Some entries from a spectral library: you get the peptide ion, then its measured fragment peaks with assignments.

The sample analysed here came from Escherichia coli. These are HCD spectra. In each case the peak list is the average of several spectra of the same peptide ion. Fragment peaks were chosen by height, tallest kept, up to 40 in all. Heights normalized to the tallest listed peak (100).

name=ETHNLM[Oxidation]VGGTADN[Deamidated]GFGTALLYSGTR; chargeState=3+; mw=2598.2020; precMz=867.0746
(120.081 m/z, 82) [immonium F]
(129.102 m/z, 22)
(130.087 m/z, 15)
(136.076 m/z, 24) [immonium Y]
(147.113 m/z, 17)
(155.082 m/z, 11)
(159.077 m/z, 12) [int(GT)]
(175.119 m/z, 37) [y1]
(183.149 m/z, 10)
(187.145 m/z, 21)
(197.129 m/z, 11)
(198.088 m/z, 13) [int(GGT-H2O)]
(212.104 m/z, 18)
(215.140 m/z, 15)
(216.098 m/z, 12) [int(GGT)]
(244.166 m/z, 11)
(333.189 m/z, 21) [y3]
(368.157 m/z, 11) [b3]
(420.222 m/z, 50) [y4]
(464.190 m/z, 16) [b4-H2O]
(482.201 m/z, 22) [b4]
(577.277 m/z, 19) [b5-H2O]
(583.285 m/z, 100) [y5]
(595.286 m/z, 29) [b5]
(696.369 m/z, 93) [y6]
(724.311 m/z, 19) [b6-H2O]
(742.320 m/z, 38) [b6]
(809.455 m/z, 77) [y7]
(823.376 m/z, 15) [b7-H2O]
(841.388 m/z, 28) [b7]
(880.495 m/z, 67) [y8]
(898.411 m/z, 13) [b8]
(981.539 m/z, 30) [y9]
(1020.544 m/z, 17) [y10-H2O]
(1038.563 m/z, 100) [y10]
(1185.630 m/z, 28) [y11]
(1242.630 m/z, 23)
(1254.686 m/z, 12)
(1357.674 m/z, 23) [y13]
(1472.706 m/z, 15) [y14]
END
Confidence: high

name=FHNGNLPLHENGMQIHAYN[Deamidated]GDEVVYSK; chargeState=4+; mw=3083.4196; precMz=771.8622
(120.081 m/z, 17) [immonium F]
(129.103 m/z, 34) [y1-H2O]
(130.087 m/z, 19) [y1-NH3]
(136.076 m/z, 51) [immonium Y]
(147.113 m/z, 28) [y1]
(166.061 m/z, 24)
(175.119 m/z, 30)
(212.119 m/z, 11)
(234.145 m/z, 44) [y2]
(244.093 m/z, 13) [int(EN)]
(257.140 m/z, 22) [a2]
(268.109 m/z, 32)
(285.134 m/z, 100) [b2]
(286.142 m/z, 11) [b2 isotope]
(302.532 m/z, 15)
(397.208 m/z, 44) [y3]
(427.257 m/z, 43)
(432.258 m/z, 15)
(483.295 m/z, 13)
(496.277 m/z, 16) [y4]
(666.312 m/z, 11) [b6-NH3]
(683.332 m/z, 23) [b6]
(731.342 m/z, 25) [b13^2]
(731.663 m/z, 11)
(735.341 m/z, 12)
(754.433 m/z, 25)
(755.409 m/z, 12)
(762.821 m/z, 16)
(763.346 m/z, 20) [b7-NH3]
(764.372 m/z, 13)
(795.372 m/z, 27) [b14^2]
(830.705 m/z, 11) [b22^3]
(831.045 m/z, 18) [b22^3 isotope]
(852.410 m/z, 16)
(896.439 m/z, 22) [y8]
(934.113 m/z, 16) [y25^3]
(1011.471 m/z, 21) [y9]
(1116.589 m/z, 15)
(1174.540 m/z, 26) [y10]
(1245.561 m/z, 22) [y11]
END
Confidence: high